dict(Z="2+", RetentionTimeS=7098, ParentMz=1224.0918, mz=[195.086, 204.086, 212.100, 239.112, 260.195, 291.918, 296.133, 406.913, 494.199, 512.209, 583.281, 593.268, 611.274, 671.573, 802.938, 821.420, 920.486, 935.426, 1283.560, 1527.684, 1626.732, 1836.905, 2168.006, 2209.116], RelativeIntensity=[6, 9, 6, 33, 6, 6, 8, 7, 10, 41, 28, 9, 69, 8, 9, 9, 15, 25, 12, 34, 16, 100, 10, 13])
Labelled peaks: 260.195 [y2 +LK], 935.426 [y8], 1283.560 [y11 +NSF], 1527.684 [y13 +LM], 1626.732 [y14 +V], 1836.905 [y16 +PL], 239.112 [b2 +TH], 296.133 [b3 +G], 512.209 [b5 +TD], 611.274 [b6 +V], 821.420 [b8 +PL], 920.486 [b9 +V], 494.199 [b5-H2O], 593.268 [b6-H2O], 583.281 [a6], 195.086 [internal-HG]
Candidates, best first:
1. THGTDVPLVLMNSFNTDEDTLK (prob. 90%)
Formula: C105H167N27O38S | Monoisotopic mass: 2446.1686 Da | Share of listed intensity explained: 86% | Backbone bonds with an ion: 9 of 21 | Species: Mytilus edulis | Neutral mass: 2446.169 Da | Order not shown by the fragments: T1-H2, T4-D5, P7-L8, L10-M11, N12-F14, N15-T20, L21-K22

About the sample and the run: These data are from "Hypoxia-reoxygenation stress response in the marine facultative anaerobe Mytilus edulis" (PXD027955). Material from Mytilus edulis was analysed. Experimental condition: material: digestive gland mitochondria; extract: phosphoprotein enrichment; treatment: hypoxia-reoxygenation (10 min anoxia, 15 min reoxygenation). The peptides come from proteins digested with trypsin. MS used: Q Exactive.